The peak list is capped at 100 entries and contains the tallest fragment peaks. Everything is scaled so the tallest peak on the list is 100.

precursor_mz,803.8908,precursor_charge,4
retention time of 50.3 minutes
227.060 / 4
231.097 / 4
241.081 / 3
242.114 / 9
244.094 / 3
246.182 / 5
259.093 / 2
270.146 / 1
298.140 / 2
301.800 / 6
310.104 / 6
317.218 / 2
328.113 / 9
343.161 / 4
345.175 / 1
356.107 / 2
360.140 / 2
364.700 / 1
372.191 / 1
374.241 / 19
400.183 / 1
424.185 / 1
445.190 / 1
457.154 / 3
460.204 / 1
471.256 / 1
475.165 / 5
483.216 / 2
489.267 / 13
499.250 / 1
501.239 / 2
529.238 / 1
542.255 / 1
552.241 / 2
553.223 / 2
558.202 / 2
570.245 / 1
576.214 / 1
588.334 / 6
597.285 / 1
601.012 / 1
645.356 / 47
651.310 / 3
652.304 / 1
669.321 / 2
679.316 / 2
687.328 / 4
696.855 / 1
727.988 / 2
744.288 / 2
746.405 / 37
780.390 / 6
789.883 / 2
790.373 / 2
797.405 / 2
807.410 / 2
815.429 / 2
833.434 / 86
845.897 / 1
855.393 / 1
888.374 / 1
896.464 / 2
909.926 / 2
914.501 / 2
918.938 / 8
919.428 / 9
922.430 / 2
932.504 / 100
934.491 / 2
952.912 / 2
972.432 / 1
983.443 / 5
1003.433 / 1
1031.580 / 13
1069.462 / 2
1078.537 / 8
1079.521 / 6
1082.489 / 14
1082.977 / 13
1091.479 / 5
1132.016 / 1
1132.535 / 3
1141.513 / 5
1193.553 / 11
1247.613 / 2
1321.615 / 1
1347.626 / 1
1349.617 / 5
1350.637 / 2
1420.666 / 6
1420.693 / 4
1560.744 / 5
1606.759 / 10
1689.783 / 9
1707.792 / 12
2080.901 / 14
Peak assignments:
932.504	y10
833.434	y9
645.356	y7
746.405	y8
374.241	y4
2080.901	b20
1082.489	b21-H2O^2+
489.267	y5
1082.977	b21-NH3^2+
1031.580	y11
1707.792	b17
1193.553	b12
1606.759	b16
242.114	b3-H2O
1689.783	b17-H2O
1078.537	b11
918.938	b18^2+
588.334	y6
246.182	y2
1091.479	b21^2+
983.443	b19^2+
475.165	int(TEED)
343.161	int(N[Deamidated]GVA)
231.097	int(TE)
1420.693	b15
241.081	int(EE-H2O)
244.094	int(DGA)
807.410	b8
679.316	b7
727.988	b21^3+
922.430	b9
909.926	b18-H2O^2+
914.501	y10-H2O
790.373	b8-NH3
360.140	int(TEE)
259.093	int(EE)
815.429	y9-H2O
317.218	y3
471.256	y5-H2O
597.285	b12^2+
542.255	b6
1132.016	b22-H2O^2+
845.897	b17-NH3^2+
445.190	int(EDTV)
345.175	int(VSTG)
364.700	y8-H2O^2+
Sequence: TSAPNAHKDGVN[Deamidated]GVAWTEEDTVVSTGVDGAVK
Confidence in the match: 95%
Modified residues: deamidation on N12
Theoretical neutral mass: 3211.5269 Da
Precursor mass error: +2.2 ppm
Intensity explained: 79%
Source protein: Anaphase-promoting complex subunit 4-like WD40 domain-containing protein (SMACR_06119, A0A8S8ZWC2)
Residues: 576-607
Neutral mass: 3211.534 Da

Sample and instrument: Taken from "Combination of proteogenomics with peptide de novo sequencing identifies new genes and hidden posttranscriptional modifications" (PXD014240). Origin (species): Sordaria macrospora. Sample details: strain: R19027 (wild type); genotype: wild type; genome: PRJNA391581; material: mycelium; time: 7 days; medium: BMM liquid medium; method: trypsin digestion, pH 8. enzyme=trypsin.